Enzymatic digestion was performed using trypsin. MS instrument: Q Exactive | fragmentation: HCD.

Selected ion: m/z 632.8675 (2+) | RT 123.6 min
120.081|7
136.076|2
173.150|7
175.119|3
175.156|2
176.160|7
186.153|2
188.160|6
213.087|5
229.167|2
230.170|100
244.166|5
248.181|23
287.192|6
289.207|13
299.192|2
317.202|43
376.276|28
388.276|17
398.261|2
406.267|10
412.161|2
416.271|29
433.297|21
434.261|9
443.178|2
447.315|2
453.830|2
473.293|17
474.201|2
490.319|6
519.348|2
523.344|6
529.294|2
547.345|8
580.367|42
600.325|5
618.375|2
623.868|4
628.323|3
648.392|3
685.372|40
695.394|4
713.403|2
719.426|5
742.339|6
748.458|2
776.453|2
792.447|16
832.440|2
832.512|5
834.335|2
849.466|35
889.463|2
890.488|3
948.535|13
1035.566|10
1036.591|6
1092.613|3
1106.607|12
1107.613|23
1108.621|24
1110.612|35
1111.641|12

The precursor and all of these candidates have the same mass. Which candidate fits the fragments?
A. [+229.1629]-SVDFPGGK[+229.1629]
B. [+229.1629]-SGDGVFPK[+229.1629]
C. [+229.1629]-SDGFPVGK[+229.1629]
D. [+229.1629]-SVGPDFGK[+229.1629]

The answer is D. Ion types: b and y; matched: 9 for A, 4 for B, 6 for C and 13 for D.

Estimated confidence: secure, 99%
Interpreted peaks: 120.081 imm F; 213.087 internal PD; 230.170 tag ion; 289.207 a1; 317.202 b1; 376.276 y1; 388.276 a2; 398.261 b2-H2O; 416.271 b2; 433.297 y2; 473.293 b3; 580.367 y3; 623.868 p-H2O++; 685.372 b5; 695.394 y4; 792.447 y5; 832.440 b6; 849.466 y6; 889.463 b7; 948.535 y7
Another precursor seems to contribute: [+229.1629]-GFLTQNK[+229.1629] [z=2] - 434.261 b2; 490.319 y2; 547.345 b3; 618.375 y3; 648.392 b4; 719.426 y4; 776.453 b5; 832.512 y5; 890.488 b6